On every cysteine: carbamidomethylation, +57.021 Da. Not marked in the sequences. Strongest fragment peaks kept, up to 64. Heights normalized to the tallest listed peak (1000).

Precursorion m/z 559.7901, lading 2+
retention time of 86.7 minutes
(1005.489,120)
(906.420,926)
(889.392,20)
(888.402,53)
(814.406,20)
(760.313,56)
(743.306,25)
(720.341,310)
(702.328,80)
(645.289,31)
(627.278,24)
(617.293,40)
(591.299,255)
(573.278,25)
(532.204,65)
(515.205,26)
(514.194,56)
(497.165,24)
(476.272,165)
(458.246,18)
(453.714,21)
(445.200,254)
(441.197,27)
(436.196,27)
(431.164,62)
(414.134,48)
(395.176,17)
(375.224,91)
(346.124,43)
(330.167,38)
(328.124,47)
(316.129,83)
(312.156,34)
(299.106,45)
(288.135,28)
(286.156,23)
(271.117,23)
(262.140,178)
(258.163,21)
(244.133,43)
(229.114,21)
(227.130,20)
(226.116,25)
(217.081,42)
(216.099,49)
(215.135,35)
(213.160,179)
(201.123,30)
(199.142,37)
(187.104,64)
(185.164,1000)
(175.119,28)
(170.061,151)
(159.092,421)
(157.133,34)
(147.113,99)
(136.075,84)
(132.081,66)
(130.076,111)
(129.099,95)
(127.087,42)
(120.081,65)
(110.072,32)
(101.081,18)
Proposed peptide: LVWEDTLDK
Match probability: 99%
Modified residues: none
Precursor error: +0.1 ppm
Share of listed intensity explained: 73%
Bond coverage: 8 of 8
Protein match: Isoform 2 of Extracellular matrix protein 1 (ECM1, Q16610-2)
Protein positions: 235-243
Neutral mass: 1117.566 Da
Fragment matches: 185.16 -> a2, 906.42 -> y7, 159.09 -> immonium W, 720.34 -> y6, 591.30 -> y5, 445.20 -> y7-NH3++, 213.16 -> b2, 262.14 -> y2, 476.27 -> y4, 1005.49 -> y8, 147.11 -> y1, 375.22 -> y3, 316.13 -> int WE, 702.33 -> y6-H2O, 532.20 -> int WEDT, 888.40 -> y7-H2O, 346.12 -> int EDT, 217.08 -> int DT, 330.17 -> int DTL, 312.16 -> int DTL-H2O, 288.14 -> int WE-CO, 286.16 -> int VW, 453.71 -> y7++, 889.39 -> y7-NH3

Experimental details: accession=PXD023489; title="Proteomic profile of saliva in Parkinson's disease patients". The sample comes from Homo sapiens. Experimental condition: material: saliva. Digest: trypsin. The instrument used was Q Exactive.